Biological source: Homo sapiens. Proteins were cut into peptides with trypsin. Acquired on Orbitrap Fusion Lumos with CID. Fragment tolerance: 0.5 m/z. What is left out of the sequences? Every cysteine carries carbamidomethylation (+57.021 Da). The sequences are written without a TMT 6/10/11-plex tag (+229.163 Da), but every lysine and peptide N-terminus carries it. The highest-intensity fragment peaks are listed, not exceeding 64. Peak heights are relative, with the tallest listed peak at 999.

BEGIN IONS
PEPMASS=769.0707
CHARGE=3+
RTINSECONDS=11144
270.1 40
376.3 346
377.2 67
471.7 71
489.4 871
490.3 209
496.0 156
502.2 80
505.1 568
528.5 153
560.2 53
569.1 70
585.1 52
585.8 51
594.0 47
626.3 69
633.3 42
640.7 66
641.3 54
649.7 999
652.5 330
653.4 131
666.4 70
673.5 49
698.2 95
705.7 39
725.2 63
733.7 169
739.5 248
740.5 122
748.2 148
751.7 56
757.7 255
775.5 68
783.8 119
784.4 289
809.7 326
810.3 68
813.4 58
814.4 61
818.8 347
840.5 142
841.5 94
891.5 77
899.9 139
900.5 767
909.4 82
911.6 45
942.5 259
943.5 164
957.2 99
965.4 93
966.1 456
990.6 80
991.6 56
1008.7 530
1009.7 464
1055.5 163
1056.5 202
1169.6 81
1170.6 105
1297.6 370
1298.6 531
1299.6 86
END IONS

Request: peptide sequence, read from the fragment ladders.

The neutral mass of the precursor (m/z 769.0707, 3+) is 2304.190 Da.

y fragments, read from the C-terminus, starting with one water and one proton (19.018):
y1 376.3: +357.3 = K(+229.16)
y2 489.4: +113.1 = L/I
y3 652.5: +163.1 = Y
y4 739.5: +87.0 = S
y5 840.5: +101.0 = T
y6 911.6: +71.1 = A
y7 1008.7: +97.1 = P
From: last y ion; to: whole peptide (MH+); difference: 1296.5 = a gap that this step does not resolve

b ladder from the N-terminus, baseline proton = 1.007:
b? 666.4: +665.4 = a gap that this step does not resolve
b? 813.4: +147.0 = F
b? 942.5: +129.1 = E
b? 1055.5: +113.0 = L/I
b? 1169.6: +114.1 = N
b? 1297.6: +128.0 = Q

Partial sequence: [665.4 Da]FELNQPATSYLK. L is written for L/I.

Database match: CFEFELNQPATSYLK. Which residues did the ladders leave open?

[TMT6plex]-C[Carbamidomethyl]FE accounts for the 665.4 gap (calc. 665.305).
The whole peptide comes to 2304.187 Da, against 2304.190 measured.

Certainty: secure, 99%
Interpreted peaks: 376.3 is y1 | 489.4 is y2 | 652.5 is y3 | 739.5 is y4 | 840.5 is y5 | 911.6 is y6 | 1008.7 is y7 | 505.1 is y7^2+ | 569.1 is y8^2+ | 666.4 is b3 | 813.4 is b4 | 942.5 is b5 | 471.7 is b5^2+ | 1055.5 is b6 | 528.5 is b6^2+ | 1169.6 is b7 | 585.8 is b7^2+ | 1297.6 is b8 | 649.7 is b8^2+ | 698.2 is b9^2+ | 733.7 is b10^2+ | 783.8 is b11^2+ | 909.4 is b13^2+ | 965.4 is b14^2+ | 990.6 is y7-H2O | 496.0 is y7-H2O^2+ | 673.5 is y10-H2O^2+ | 899.9 is b13-H2O^2+ | 377.2 is y1 iso1 | 490.3 is y2 iso1 | 653.4 is y3 iso1 | 740.5 is y4 iso1 | 841.5 is y5 iso1 | 943.5 is b5 iso1